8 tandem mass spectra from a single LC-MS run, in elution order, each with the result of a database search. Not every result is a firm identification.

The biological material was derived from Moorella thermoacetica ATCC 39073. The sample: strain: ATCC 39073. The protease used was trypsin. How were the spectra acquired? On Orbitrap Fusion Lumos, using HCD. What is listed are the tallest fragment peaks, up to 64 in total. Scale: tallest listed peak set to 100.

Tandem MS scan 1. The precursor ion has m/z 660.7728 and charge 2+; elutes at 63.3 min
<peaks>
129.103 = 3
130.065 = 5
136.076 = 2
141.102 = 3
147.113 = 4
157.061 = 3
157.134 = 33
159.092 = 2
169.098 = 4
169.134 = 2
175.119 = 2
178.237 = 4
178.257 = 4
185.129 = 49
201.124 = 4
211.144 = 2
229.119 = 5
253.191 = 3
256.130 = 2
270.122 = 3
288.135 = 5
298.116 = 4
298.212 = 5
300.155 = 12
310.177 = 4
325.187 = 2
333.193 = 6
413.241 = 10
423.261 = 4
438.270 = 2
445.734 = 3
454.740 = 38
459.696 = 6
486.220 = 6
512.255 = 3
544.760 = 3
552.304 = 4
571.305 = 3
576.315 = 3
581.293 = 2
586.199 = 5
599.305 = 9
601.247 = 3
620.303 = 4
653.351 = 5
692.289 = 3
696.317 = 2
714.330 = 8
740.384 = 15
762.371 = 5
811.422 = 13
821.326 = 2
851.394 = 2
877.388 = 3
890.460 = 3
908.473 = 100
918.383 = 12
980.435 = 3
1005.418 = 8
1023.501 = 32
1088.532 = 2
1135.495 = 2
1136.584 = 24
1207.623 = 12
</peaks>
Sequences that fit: {"EWSPEDEDWK": "good, 90%"}
Precursor neutral mass: 1319.531 Da
Peak identities:
<peaks>
129.103 = 3 (y1-H2O)
130.065 = 5 (n/a)
136.076 = 2 (n/a)
141.102 = 3 (n/a)
147.113 = 4 (y1)
157.061 = 3 (n/a)
157.134 = 33 (n/a)
159.092 = 2 (Imm-W)
169.098 = 4 (n/a)
169.134 = 2 (n/a)
175.119 = 2 (n/a)
178.237 = 4 (n/a)
178.257 = 4 (n/a)
185.129 = 49 (n/a)
201.124 = 4 (n/a)
211.144 = 2 (n/a)
229.119 = 5 (n/a)
253.191 = 3 (n/a)
256.130 = 2 (n/a)
270.122 = 3 (n/a)
288.135 = 5 (a2)
298.116 = 4 (b2-H2O)
298.212 = 5 (n/a)
300.155 = 12 (n/a)
310.177 = 4 (n/a)
325.187 = 2 (n/a)
333.193 = 6 (y2)
413.241 = 10 (n/a)
423.261 = 4 (n/a)
438.270 = 2 (n/a)
445.734 = 3 (n/a)
454.740 = 38 (n/a)
459.696 = 6 (y7(2+))
486.220 = 6 (n/a)
512.255 = 3 (n/a)
544.760 = 3 (n/a)
552.304 = 4 (n/a)
571.305 = 3 (n/a)
576.315 = 3 (n/a)
581.293 = 2 (n/a)
586.199 = 5 (n/a)
599.305 = 9 (n/a)
601.247 = 3 (n/a)
620.303 = 4 (n/a)
653.351 = 5 (n/a)
692.289 = 3 (y5)
696.317 = 2 (n/a)
714.330 = 8 (n/a)
740.384 = 15 (n/a)
762.371 = 5 (n/a)
811.422 = 13 (n/a)
821.326 = 2 (y6)
851.394 = 2 (n/a)
877.388 = 3 (n/a)
890.460 = 3 (n/a)
908.473 = 100 (n/a)
918.383 = 12 (y7)
980.435 = 3 (n/a)
1005.418 = 8 (y8)
1023.501 = 32 (n/a)
1088.532 = 2 (n/a)
1135.495 = 2 (n/a)
1136.584 = 24 (n/a)
1207.623 = 12 (n/a)
</peaks>

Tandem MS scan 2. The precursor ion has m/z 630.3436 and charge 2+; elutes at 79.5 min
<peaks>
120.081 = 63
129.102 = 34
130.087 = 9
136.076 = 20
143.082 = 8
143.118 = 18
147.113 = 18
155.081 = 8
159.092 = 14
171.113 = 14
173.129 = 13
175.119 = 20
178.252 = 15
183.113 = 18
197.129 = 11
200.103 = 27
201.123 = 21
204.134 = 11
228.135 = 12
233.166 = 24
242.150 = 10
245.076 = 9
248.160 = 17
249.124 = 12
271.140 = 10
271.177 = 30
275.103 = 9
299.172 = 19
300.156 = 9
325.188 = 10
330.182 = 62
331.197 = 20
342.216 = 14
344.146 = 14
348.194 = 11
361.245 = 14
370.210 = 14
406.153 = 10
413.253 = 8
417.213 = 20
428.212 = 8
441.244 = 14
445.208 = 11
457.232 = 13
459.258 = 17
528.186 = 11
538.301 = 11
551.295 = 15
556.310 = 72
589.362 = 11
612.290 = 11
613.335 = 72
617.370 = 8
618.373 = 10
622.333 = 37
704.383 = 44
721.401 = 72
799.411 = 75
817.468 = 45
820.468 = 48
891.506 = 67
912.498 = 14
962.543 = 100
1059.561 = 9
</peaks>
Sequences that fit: {"VTFIWGPPGTGK": "firm, 99%"}
Precursor neutral mass: 1258.673 Da
Peak identities:
<peaks>
120.081 = 63 (Imm-F)
129.102 = 34 (y1-H2O)
130.087 = 9 (y1-NH3)
136.076 = 20 (n/a)
143.082 = 8 (n/a)
143.118 = 18 (n/a)
147.113 = 18 (y1)
155.081 = 8 (n/a)
159.092 = 14 (Imm-W)
171.113 = 14 (n/a)
173.129 = 13 (a2)
175.119 = 20 (n/a)
178.252 = 15 (n/a)
183.113 = 18 (b2-H2O)
197.129 = 11 (n/a)
200.103 = 27 (n/a)
201.123 = 21 (b2)
204.134 = 11 (y2)
228.135 = 12 (n/a)
233.166 = 24 (n/a)
242.150 = 10 (n/a)
245.076 = 9 (n/a)
248.160 = 17 (n/a)
249.124 = 12 (n/a)
271.140 = 10 (n/a)
271.177 = 30 (n/a)
275.103 = 9 (n/a)
299.172 = 19 (n/a)
300.156 = 9 (n/a)
325.188 = 10 (n/a)
330.182 = 62 (b3-H2O)
331.197 = 20 (n/a)
342.216 = 14 (n/a)
344.146 = 14 (n/a)
348.194 = 11 (b3)
361.245 = 14 (n/a)
370.210 = 14 (n/a)
406.153 = 10 (n/a)
413.253 = 8 (n/a)
417.213 = 20 (n/a)
428.212 = 8 (n/a)
441.244 = 14 (y5-H2O)
445.208 = 11 (n/a)
457.232 = 13 (n/a)
459.258 = 17 (y5)
528.186 = 11 (n/a)
538.301 = 11 (y6-H2O)
551.295 = 15 (n/a)
556.310 = 72 (y6)
589.362 = 11 (n/a)
612.290 = 11 (n/a)
613.335 = 72 (y7)
617.370 = 8 (n/a)
618.373 = 10 (n/a)
622.333 = 37 (n/a)
704.383 = 44 (b6)
721.401 = 72 (n/a)
799.411 = 75 (y8)
817.468 = 45 (n/a)
820.468 = 48 (n/a)
891.506 = 67 (n/a)
912.498 = 14 (y9)
962.543 = 100 (n/a)
1059.561 = 9 (y10)
</peaks>
Likely co-fragmented peptide: AAGVAAVVAASFAR (2+), giving b2 143.082, y1 175.119, b3 200.103, b4 299.172, b5 370.210, y5 551.295, y6 622.333, y7 721.401, y8 820.468, y9 891.506, y10 962.543

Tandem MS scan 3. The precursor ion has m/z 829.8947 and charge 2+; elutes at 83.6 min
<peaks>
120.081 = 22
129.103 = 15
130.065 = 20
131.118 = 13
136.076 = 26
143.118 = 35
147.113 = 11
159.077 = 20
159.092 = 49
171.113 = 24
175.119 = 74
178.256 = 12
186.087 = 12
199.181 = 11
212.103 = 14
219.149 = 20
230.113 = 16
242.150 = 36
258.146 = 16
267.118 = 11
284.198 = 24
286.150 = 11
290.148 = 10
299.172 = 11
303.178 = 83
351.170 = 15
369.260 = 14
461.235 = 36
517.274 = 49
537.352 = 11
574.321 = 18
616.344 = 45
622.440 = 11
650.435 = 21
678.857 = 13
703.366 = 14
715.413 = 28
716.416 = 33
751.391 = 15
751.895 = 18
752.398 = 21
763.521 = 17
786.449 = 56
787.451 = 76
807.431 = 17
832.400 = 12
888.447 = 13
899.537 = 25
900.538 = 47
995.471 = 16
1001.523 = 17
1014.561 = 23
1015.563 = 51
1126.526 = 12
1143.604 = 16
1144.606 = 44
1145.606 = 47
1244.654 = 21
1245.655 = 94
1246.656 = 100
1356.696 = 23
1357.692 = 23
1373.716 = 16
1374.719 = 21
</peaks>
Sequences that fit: {"VFNSEEEAFAAIM[Oxidation]GK": "tentative, 50%"}
Precursor neutral mass: 1657.775 Da
Peak identities:
<peaks>
120.081 = 22 (Imm-F)
129.103 = 15 (y1-H2O)
130.065 = 20 (n/a)
131.118 = 13 (n/a)
136.076 = 26 (n/a)
143.118 = 35 (n/a)
147.113 = 11 (y1)
159.077 = 20 (n/a)
159.092 = 49 (n/a)
171.113 = 24 (n/a)
175.119 = 74 (n/a)
178.256 = 12 (n/a)
186.087 = 12 (n/a)
199.181 = 11 (n/a)
212.103 = 14 (n/a)
219.149 = 20 (a2)
230.113 = 16 (n/a)
242.150 = 36 (n/a)
258.146 = 16 (n/a)
267.118 = 11 (n/a)
284.198 = 24 (n/a)
286.150 = 11 (n/a)
290.148 = 10 (n/a)
299.172 = 11 (n/a)
303.178 = 83 (n/a)
351.170 = 15 (y3)
369.260 = 14 (n/a)
461.235 = 36 (n/a)
517.274 = 49 (n/a)
537.352 = 11 (n/a)
574.321 = 18 (n/a)
616.344 = 45 (n/a)
622.440 = 11 (n/a)
650.435 = 21 (n/a)
678.857 = 13 (n/a)
703.366 = 14 (n/a)
715.413 = 28 (n/a)
716.416 = 33 (n/a)
751.391 = 15 (n/a)
751.895 = 18 (n/a)
752.398 = 21 (n/a)
763.521 = 17 (n/a)
786.449 = 56 (n/a)
787.451 = 76 (n/a)
807.431 = 17 (n/a)
832.400 = 12 (n/a)
888.447 = 13 (n/a)
899.537 = 25 (n/a)
900.538 = 47 (n/a)
995.471 = 16 (n/a)
1001.523 = 17 (n/a)
1014.561 = 23 (n/a)
1015.563 = 51 (n/a)
1126.526 = 12 (n/a)
1143.604 = 16 (n/a)
1144.606 = 44 (n/a)
1145.606 = 47 (n/a)
1244.654 = 21 (n/a)
1245.655 = 94 (n/a)
1246.656 = 100 (n/a)
1356.696 = 23 (n/a)
1357.692 = 23 (n/a)
1373.716 = 16 (n/a)
1374.719 = 21 (n/a)
</peaks>
Likely co-fragmented peptide: GLLQTEDIAVVGAVDR (2+), giving b2 171.113, y1 175.119, b3 284.198, y2 290.148, y5 517.274, y6 616.344, y7 715.413, y8 786.449, y10 1014.561, y11 1143.604, y12 1244.654

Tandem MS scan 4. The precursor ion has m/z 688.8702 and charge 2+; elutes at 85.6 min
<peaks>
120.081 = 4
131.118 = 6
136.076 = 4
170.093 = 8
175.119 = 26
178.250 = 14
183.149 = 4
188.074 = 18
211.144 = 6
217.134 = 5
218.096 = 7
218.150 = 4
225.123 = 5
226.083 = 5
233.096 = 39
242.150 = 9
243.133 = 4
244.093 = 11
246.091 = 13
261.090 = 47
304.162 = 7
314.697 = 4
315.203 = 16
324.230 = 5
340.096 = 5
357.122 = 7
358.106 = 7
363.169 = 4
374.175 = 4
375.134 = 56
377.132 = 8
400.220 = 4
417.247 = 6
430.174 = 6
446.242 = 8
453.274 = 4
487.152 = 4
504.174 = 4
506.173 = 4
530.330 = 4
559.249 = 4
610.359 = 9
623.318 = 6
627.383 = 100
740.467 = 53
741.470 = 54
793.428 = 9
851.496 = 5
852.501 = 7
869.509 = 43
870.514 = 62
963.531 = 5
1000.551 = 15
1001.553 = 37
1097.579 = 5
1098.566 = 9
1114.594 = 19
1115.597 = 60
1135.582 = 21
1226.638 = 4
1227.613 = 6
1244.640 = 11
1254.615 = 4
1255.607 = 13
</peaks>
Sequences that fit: {"IQGDGISFLMPAK": "good, 90%"}
Precursor neutral mass: 1375.726 Da
Peak identities:
<peaks>
120.081 = 4 (Imm-F)
131.118 = 6 (n/a)
136.076 = 4 (n/a)
170.093 = 8 (n/a)
175.119 = 26 (n/a)
178.250 = 14 (n/a)
183.149 = 4 (n/a)
188.074 = 18 (n/a)
211.144 = 6 (n/a)
217.134 = 5 (n/a)
218.096 = 7 (n/a)
218.150 = 4 (y2)
225.123 = 5 (b2-NH3)
226.083 = 5 (n/a)
233.096 = 39 (n/a)
242.150 = 9 (b2)
243.133 = 4 (n/a)
244.093 = 11 (n/a)
246.091 = 13 (n/a)
261.090 = 47 (n/a)
304.162 = 7 (n/a)
314.697 = 4 (n/a)
315.203 = 16 (y3)
324.230 = 5 (n/a)
340.096 = 5 (n/a)
357.122 = 7 (n/a)
358.106 = 7 (n/a)
363.169 = 4 (n/a)
374.175 = 4 (n/a)
375.134 = 56 (n/a)
377.132 = 8 (n/a)
400.220 = 4 (n/a)
417.247 = 6 (n/a)
430.174 = 6 (n/a)
446.242 = 8 (y4)
453.274 = 4 (n/a)
487.152 = 4 (n/a)
504.174 = 4 (n/a)
506.173 = 4 (n/a)
530.330 = 4 (n/a)
559.249 = 4 (n/a)
610.359 = 9 (n/a)
623.318 = 6 (y12-H2O(2+))
627.383 = 100 (n/a)
740.467 = 53 (n/a)
741.470 = 54 (n/a)
793.428 = 9 (y7)
851.496 = 5 (n/a)
852.501 = 7 (n/a)
869.509 = 43 (n/a)
870.514 = 62 (n/a)
963.531 = 5 (y9)
1000.551 = 15 (n/a)
1001.553 = 37 (n/a)
1097.579 = 5 (n/a)
1098.566 = 9 (n/a)
1114.594 = 19 (n/a)
1115.597 = 60 (n/a)
1135.582 = 21 (y11)
1226.638 = 4 (n/a)
1227.613 = 6 (n/a)
1244.640 = 11 (n/a)
1254.615 = 4 (n/a)
1255.607 = 13 (n/a)
</peaks>
Likely co-fragmented peptide: MENMELPLLER (2+), giving y1 175.119, b2 261.090, y2 304.162, b3 375.134, y3 417.247, b4 506.173, y4 530.330, y5 627.383, y6 740.467, y7 869.509, y8 1000.551, y9 1114.594

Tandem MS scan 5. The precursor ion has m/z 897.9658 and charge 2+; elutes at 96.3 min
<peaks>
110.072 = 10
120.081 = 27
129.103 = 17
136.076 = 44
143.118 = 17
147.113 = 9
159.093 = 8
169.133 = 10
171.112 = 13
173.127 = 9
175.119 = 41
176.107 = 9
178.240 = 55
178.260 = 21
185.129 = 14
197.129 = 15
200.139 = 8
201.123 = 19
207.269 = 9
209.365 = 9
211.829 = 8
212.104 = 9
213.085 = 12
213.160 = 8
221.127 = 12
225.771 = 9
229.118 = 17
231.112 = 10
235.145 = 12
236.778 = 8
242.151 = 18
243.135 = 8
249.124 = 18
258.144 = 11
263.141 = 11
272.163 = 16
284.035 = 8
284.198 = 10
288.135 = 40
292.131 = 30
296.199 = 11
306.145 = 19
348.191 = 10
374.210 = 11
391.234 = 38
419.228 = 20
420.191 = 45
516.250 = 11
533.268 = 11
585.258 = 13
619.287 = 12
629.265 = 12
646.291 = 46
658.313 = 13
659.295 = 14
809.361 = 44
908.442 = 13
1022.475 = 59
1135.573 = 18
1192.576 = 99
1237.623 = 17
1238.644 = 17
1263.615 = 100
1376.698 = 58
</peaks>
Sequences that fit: {"FTGIIAGLNVYPENMR": "firm, 99%"}
Precursor neutral mass: 1793.917 Da
Peak identities:
<peaks>
110.072 = 10 (n/a)
120.081 = 27 (Imm-F)
129.103 = 17 (n/a)
136.076 = 44 (Imm-Y)
143.118 = 17 (internal-GI-CO)
147.113 = 9 (n/a)
159.093 = 8 (n/a)
169.133 = 10 (n/a)
171.112 = 13 (internal-GI)
173.127 = 9 (n/a)
175.119 = 41 (y1)
176.107 = 9 (n/a)
178.240 = 55 (n/a)
178.260 = 21 (n/a)
185.129 = 14 (internal-IA)
197.129 = 15 (n/a)
200.139 = 8 (n/a)
201.123 = 19 (n/a)
207.269 = 9 (n/a)
209.365 = 9 (n/a)
211.829 = 8 (n/a)
212.104 = 9 (n/a)
213.085 = 12 (n/a)
213.160 = 8 (n/a)
221.127 = 12 (a2)
225.771 = 9 (n/a)
229.118 = 17 (n/a)
231.112 = 10 (b2-H2O)
235.145 = 12 (internal-VY-CO)
236.778 = 8 (n/a)
242.151 = 18 (internal-IAG)
243.135 = 8 (n/a)
249.124 = 18 (b2)
258.144 = 11 (n/a)
263.141 = 11 (internal-VY)
272.163 = 16 (internal-TGI)
284.035 = 8 (n/a)
284.198 = 10 (internal-GII)
288.135 = 40 (b3-H2O)
292.131 = 30 (n/a)
296.199 = 11 (n/a)
306.145 = 19 (b3)
348.191 = 10 (n/a)
374.210 = 11 (n/a)
391.234 = 38 (a4)
419.228 = 20 (b4)
420.191 = 45 (n/a)
516.250 = 11 (n/a)
533.268 = 11 (n/a)
585.258 = 13 (n/a)
619.287 = 12 (n/a)
629.265 = 12 (y5-NH3)
646.291 = 46 (y5)
658.313 = 13 (n/a)
659.295 = 14 (n/a)
809.361 = 44 (y6)
908.442 = 13 (y7)
1022.475 = 59 (y8)
1135.573 = 18 (y9)
1192.576 = 99 (y10)
1237.623 = 17 (n/a)
1238.644 = 17 (n/a)
1263.615 = 100 (y11)
1376.698 = 58 (y12)
</peaks>

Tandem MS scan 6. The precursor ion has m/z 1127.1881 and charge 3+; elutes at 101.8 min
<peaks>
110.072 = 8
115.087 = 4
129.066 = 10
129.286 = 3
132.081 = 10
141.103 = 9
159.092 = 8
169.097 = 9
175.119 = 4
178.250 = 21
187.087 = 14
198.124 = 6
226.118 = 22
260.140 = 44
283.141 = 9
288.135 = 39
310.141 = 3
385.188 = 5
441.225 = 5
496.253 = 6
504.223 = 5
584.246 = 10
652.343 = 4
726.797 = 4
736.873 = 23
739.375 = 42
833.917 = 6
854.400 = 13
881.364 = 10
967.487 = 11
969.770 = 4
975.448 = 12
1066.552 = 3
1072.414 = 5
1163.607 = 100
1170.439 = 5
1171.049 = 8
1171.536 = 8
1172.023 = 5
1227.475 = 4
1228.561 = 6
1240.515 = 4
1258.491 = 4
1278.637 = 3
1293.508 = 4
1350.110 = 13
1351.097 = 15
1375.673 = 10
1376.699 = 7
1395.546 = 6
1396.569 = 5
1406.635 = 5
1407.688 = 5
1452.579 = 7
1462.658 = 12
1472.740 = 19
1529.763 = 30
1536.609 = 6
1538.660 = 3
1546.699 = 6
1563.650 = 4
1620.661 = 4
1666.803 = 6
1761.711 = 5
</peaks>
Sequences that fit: {"TWPAPQGWDTEEEWHGPPDPVLDSGVYTGR": "firm, 99%"}
Precursor neutral mass: 3378.542 Da
Peak identities:
<peaks>
110.072 = 8 (Imm-H)
115.087 = 4 (n/a)
129.066 = 10 (n/a)
129.286 = 3 (n/a)
132.081 = 10 (n/a)
141.103 = 9 (internal-PA-CO)
159.092 = 8 (Imm-W)
169.097 = 9 (internal-PA)
175.119 = 4 (y1)
178.250 = 21 (n/a)
187.087 = 14 (n/a)
198.124 = 6 (internal-PQ-CO)
226.118 = 22 (internal-PQ)
260.140 = 44 (a2)
283.141 = 9 (internal-PQG)
288.135 = 39 (b2)
310.141 = 3 (internal-PPD)
385.188 = 5 (b3)
441.225 = 5 (n/a)
496.253 = 6 (y4)
504.223 = 5 (n/a)
584.246 = 10 (internal-PQGWD)
652.343 = 4 (y6)
726.797 = 4 (n/a)
736.873 = 23 (y14(2+))
739.375 = 42 (y7)
833.917 = 6 (y16(2+))
854.400 = 13 (y8)
881.364 = 10 (n/a)
967.487 = 11 (y9)
969.770 = 4 (n/a)
975.448 = 12 (n/a)
1066.552 = 3 (y10)
1072.414 = 5 (n/a)
1163.607 = 100 (y11)
1170.439 = 5 (n/a)
1171.049 = 8 (y21(2+))
1171.536 = 8 (n/a)
1172.023 = 5 (n/a)
1227.475 = 4 (n/a)
1228.561 = 6 (y22(2+))
1240.515 = 4 (n/a)
1258.491 = 4 (n/a)
1278.637 = 3 (y12)
1293.508 = 4 (n/a)
1350.110 = 13 (y24(2+))
1351.097 = 15 (n/a)
1375.673 = 10 (y13)
1376.699 = 7 (n/a)
1395.546 = 6 (n/a)
1396.569 = 5 (n/a)
1406.635 = 5 (n/a)
1407.688 = 5 (n/a)
1452.579 = 7 (n/a)
1462.658 = 12 (y26(2+))
1472.740 = 19 (y14)
1529.763 = 30 (y15)
1536.609 = 6 (n/a)
1538.660 = 3 (n/a)
1546.699 = 6 (y28(2+))
1563.650 = 4 (n/a)
1620.661 = 4 (n/a)
1666.803 = 6 (y16)
1761.711 = 5 (n/a)
</peaks>

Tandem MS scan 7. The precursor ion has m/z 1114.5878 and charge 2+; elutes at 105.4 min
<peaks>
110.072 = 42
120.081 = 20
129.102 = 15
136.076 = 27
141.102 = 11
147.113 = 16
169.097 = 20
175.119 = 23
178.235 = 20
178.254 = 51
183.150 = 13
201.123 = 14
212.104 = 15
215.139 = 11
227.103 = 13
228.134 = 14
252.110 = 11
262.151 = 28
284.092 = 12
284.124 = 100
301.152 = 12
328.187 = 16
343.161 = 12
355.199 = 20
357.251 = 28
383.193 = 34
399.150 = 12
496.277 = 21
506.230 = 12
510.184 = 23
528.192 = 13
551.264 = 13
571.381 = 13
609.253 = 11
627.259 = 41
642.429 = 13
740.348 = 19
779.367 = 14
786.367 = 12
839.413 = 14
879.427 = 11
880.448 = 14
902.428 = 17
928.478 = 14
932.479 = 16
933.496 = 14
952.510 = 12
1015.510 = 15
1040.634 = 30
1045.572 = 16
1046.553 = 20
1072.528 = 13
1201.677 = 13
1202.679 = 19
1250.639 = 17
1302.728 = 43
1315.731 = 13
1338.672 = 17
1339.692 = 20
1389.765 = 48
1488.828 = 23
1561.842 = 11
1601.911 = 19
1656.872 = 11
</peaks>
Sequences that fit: {"EDPADVLVSPEGYTLATLPIK": "good, 90%"}
Precursor neutral mass: 2227.161 Da
Peak identities:
<peaks>
110.072 = 42 (n/a)
120.081 = 20 (n/a)
129.102 = 15 (y1-H2O)
136.076 = 27 (Imm-Y)
141.102 = 11 (n/a)
147.113 = 16 (y1)
169.097 = 20 (n/a)
175.119 = 23 (n/a)
178.235 = 20 (n/a)
178.254 = 51 (n/a)
183.150 = 13 (n/a)
201.123 = 14 (n/a)
212.104 = 15 (n/a)
215.139 = 11 (n/a)
227.103 = 13 (n/a)
228.134 = 14 (n/a)
252.110 = 11 (n/a)
262.151 = 28 (n/a)
284.092 = 12 (n/a)
284.124 = 100 (internal-DPA)
301.152 = 12 (n/a)
328.187 = 16 (internal-DVL)
343.161 = 12 (n/a)
355.199 = 20 (n/a)
357.251 = 28 (y3)
383.193 = 34 (internal-PADV)
399.150 = 12 (internal-DPAD)
496.277 = 21 (internal-PADVL)
506.230 = 12 (n/a)
510.184 = 23 (b5-H2O)
528.192 = 13 (b5)
551.264 = 13 (n/a)
571.381 = 13 (y5)
609.253 = 11 (b6-H2O)
627.259 = 41 (b6)
642.429 = 13 (n/a)
740.348 = 19 (b7)
779.367 = 14 (n/a)
786.367 = 12 (n/a)
839.413 = 14 (b8)
879.427 = 11 (n/a)
880.448 = 14 (n/a)
902.428 = 17 (n/a)
928.478 = 14 (n/a)
932.479 = 16 (n/a)
933.496 = 14 (n/a)
952.510 = 12 (n/a)
1015.510 = 15 (n/a)
1040.634 = 30 (n/a)
1045.572 = 16 (n/a)
1046.553 = 20 (n/a)
1072.528 = 13 (n/a)
1201.677 = 13 (n/a)
1202.679 = 19 (n/a)
1250.639 = 17 (n/a)
1302.728 = 43 (y12)
1315.731 = 13 (n/a)
1338.672 = 17 (n/a)
1339.692 = 20 (n/a)
1389.765 = 48 (y13)
1488.828 = 23 (y14)
1561.842 = 11 (n/a)
1601.911 = 19 (y15)
1656.872 = 11 (n/a)
</peaks>

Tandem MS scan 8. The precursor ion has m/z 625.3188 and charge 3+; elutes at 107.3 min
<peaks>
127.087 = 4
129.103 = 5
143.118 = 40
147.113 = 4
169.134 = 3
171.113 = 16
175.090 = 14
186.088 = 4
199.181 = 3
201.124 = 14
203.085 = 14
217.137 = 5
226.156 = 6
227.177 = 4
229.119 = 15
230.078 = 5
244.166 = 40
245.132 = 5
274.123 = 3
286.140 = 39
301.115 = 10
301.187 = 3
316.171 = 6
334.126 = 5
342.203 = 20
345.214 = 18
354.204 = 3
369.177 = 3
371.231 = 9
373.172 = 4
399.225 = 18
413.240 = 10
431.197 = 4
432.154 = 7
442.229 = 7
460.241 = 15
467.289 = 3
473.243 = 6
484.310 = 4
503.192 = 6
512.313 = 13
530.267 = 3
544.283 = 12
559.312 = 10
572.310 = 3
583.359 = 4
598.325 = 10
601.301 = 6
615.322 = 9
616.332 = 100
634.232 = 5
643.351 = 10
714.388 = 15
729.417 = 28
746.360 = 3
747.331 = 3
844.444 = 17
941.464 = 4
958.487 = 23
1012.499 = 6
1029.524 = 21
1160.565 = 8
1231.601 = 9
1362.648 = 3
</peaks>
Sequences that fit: {"AVDLLMAMANDLGVDTPK": "firm, 99%"}
Precursor neutral mass: 1872.935 Da
Peak identities:
<peaks>
127.087 = 4 (n/a)
129.103 = 5 (y1-H2O)
143.118 = 40 (a2)
147.113 = 4 (y1)
169.134 = 3 (n/a)
171.113 = 16 (b2)
175.090 = 14 (internal-MA-CO)
186.088 = 4 (internal-AN)
199.181 = 3 (internal-LL-CO)
201.124 = 14 (internal-DL-CO)
203.085 = 14 (internal-MA)
217.137 = 5 (internal-LM-CO)
226.156 = 6 (y2-H2O)
227.177 = 4 (internal-LL)
229.119 = 15 (internal-DL)
230.078 = 5 (internal-ND)
244.166 = 40 (y2)
245.132 = 5 (internal-LM)
274.123 = 3 (internal-AMA)
286.140 = 39 (b3)
301.115 = 10 (internal-AND)
301.187 = 3 (n/a)
316.171 = 6 (internal-LMA)
334.126 = 5 (internal-MAM)
342.203 = 20 (internal-DLL)
345.214 = 18 (y3)
354.204 = 3 (n/a)
369.177 = 3 (n/a)
371.231 = 9 (a4)
373.172 = 4 (internal-GVDT)
399.225 = 18 (b4)
413.240 = 10 (n/a)
431.197 = 4 (n/a)
432.154 = 7 (internal-MAND)
442.229 = 7 (y4-H2O)
460.241 = 15 (y4)
467.289 = 3 (n/a)
473.243 = 6 (internal-DLLM)
484.310 = 4 (n/a)
503.192 = 6 (n/a)
512.313 = 13 (b5)
530.267 = 3 (n/a)
544.283 = 12 (n/a)
559.312 = 10 (y5)
572.310 = 3 (n/a)
583.359 = 4 (n/a)
598.325 = 10 (y6-H2O)
601.301 = 6 (n/a)
615.322 = 9 (n/a)
616.332 = 100 (y6)
634.232 = 5 (n/a)
643.351 = 10 (b6)
714.388 = 15 (b7)
729.417 = 28 (y7)
746.360 = 3 (n/a)
747.331 = 3 (n/a)
844.444 = 17 (y8)
941.464 = 4 (y9-NH3)
958.487 = 23 (y9)
1012.499 = 6 (b10-H2O)
1029.524 = 21 (y10)
1160.565 = 8 (y11)
1231.601 = 9 (y12)
1362.648 = 3 (y13)
</peaks>